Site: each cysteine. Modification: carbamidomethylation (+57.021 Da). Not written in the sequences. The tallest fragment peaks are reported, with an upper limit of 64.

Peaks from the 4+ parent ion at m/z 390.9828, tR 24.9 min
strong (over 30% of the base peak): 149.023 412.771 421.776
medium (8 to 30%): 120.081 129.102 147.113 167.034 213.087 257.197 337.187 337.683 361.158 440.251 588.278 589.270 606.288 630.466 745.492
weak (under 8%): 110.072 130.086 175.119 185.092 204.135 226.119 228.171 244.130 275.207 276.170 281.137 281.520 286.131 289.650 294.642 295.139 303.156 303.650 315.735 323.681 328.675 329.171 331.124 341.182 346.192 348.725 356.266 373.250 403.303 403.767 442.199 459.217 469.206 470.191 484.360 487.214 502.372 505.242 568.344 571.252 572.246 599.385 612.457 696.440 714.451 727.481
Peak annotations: 147.113 (y(1)) | 275.207 (y(2)) | 403.303 (y(3)) | 502.372 (y(4)) | 630.466 (y(5)) | 315.735 (y(5)^2) | 745.492 (y(6)) | 373.250 (y(6)^2) | 421.776 (y(7)^2) | 281.520 (y(7)^3) | 276.170 (b(2)) | 505.242 (b(4)) | 606.288 (b(5)) | 303.650 (b(5)^2) | 129.102 (y(1)-H2O) | 130.086 (y(1)-NH3) | 257.197 (y(2)-H2O) | 484.360 (y(4)-H2O) | 727.481 (y(6)-H2O) | 412.771 (y(7)-H2O^2) | 588.278 (b(5)-H2O) | 294.642 (b(5)-H2O^2) | 185.092 (internal PD-CO) | 213.087 (internal PD) | 228.171 (internal KV) | 244.130 (internal KD) | 331.124 (internal DNT) | 341.182 (internal PDK) | 356.266 (internal KVK) | 440.251 (internal PDKV) | 459.217 (internal KDNT) | 568.344 (internal PDKVK) | 696.440 (internal PDKVKK) | 120.081 (imm. F)
Peptide matches:
1. FKDNTIPDKVKKK (99%)
Formula: C71H121N19O20
Calculated monoisotopic mass: 1559.9035 Da
Precursor mass error: -0.9 ppm
From protein: M-phase inducer phosphatase 3 (CDC25C, P30307)
Protein positions: 232-244
Protein's organism: Homo sapiens
Observed mass: 1559.902 Da
Order taken from the database: F1-K2, D3-N4

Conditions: The sample originates from Homo sapiens. For digestion, trypsin was used. The technique used to fragment the peptides was HCD.